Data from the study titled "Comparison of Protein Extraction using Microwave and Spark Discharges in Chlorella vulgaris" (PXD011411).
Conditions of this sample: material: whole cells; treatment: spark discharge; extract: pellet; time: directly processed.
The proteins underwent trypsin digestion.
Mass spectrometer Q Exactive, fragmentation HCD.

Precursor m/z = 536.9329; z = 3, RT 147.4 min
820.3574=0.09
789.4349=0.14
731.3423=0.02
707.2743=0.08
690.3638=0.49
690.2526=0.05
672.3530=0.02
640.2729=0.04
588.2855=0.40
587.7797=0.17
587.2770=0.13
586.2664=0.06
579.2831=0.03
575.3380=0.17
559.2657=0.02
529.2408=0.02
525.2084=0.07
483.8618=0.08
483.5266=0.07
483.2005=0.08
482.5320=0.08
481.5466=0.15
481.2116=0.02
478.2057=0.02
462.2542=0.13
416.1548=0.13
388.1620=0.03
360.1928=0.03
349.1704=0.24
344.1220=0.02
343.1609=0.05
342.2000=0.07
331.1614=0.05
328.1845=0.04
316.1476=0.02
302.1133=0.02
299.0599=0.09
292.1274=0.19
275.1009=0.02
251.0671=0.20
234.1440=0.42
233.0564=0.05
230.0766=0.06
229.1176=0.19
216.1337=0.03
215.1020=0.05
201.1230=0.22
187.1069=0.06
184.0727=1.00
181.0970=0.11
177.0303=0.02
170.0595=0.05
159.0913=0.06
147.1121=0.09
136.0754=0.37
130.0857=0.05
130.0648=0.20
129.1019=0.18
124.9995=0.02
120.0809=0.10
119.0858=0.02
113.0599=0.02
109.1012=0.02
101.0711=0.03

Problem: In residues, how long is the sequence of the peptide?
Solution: 13 residues long.

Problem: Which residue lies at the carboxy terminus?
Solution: Lysine [K].

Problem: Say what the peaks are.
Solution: 101.0711 [immonium Q], 129.1019 [y1-H2O], 130.0857 [y1-NH3], 136.0754 [immonium Y], 147.1121 [y1], 159.0913 [immonium W], 216.1337 [y2-H2O], 234.1440 [y2], 275.1009 [b2-NH3], 292.1274 [b2], 316.1476 [int LDS], 328.1845 [int LVD], 331.1614 [y3-H2O], 342.2000 [int DLL], 343.1609 [int DNL], 349.1704 [y3], 416.1548 [int WDN], 462.2542 [y4], 478.2057 [b3], 529.2408 [int WDNL], 575.3380 [y5], 672.3530 [y6-H2O], 690.2526 [b5-NH3], 690.3638 [y6], 707.2743 [b5], 789.4349 [y7], 820.3574 [b6]

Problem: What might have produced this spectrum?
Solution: YQWDNLVDLLDSK
Conf.: high
Other possibilities: n/a